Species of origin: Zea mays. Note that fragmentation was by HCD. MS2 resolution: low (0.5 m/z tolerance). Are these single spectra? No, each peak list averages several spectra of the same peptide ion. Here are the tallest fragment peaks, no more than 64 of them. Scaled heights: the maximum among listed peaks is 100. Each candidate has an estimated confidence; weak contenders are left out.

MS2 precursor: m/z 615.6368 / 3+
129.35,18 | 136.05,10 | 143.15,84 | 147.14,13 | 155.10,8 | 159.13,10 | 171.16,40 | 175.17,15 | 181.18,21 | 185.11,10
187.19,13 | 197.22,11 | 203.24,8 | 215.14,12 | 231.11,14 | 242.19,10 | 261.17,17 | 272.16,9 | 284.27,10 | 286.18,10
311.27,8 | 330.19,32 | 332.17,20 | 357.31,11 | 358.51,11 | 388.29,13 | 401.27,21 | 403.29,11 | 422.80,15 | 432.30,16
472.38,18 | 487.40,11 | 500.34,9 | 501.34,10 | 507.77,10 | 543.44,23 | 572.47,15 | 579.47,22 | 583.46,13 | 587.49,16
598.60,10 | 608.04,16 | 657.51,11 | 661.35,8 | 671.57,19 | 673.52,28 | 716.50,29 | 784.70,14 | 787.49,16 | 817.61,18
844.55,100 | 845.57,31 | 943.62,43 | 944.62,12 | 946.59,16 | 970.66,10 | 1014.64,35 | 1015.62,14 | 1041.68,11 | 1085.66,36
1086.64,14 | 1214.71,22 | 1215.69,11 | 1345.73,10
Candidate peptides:
#1 AVDDVMEAAVGAHFSGLR, almost certain, 99%
Molecular formula: C79H125N23O26S; Intensity explained: 60%; Backbone bonds with an ion: 14 of 17; Order not shown by the fragments: A1-V2, S15-L17
Peaks accounted for:
a2+ 143.15
b2+ 171.16
y1+ 175.17
b3+ 286.18
b4+ 401.27
y8++ 422.80
y4+ 432.30
y9++ 472.38
b5+ 500.34
b10++ 501.34
y10++ 507.77
y11++ 543.44
y5+ 579.47
y12++ 608.04
y13++ 673.52
y6+ 716.50
y7+ 787.49
y8+ 844.55
y8+ iso1 845.57
y9+ 943.62
y9+ iso1 944.62
y10+ 1014.64
y10+ iso1 1015.62
y11+ 1085.66
y11+ iso1 1086.64
y12+ 1214.71
y12+ iso1 1215.69
y13+ 1345.73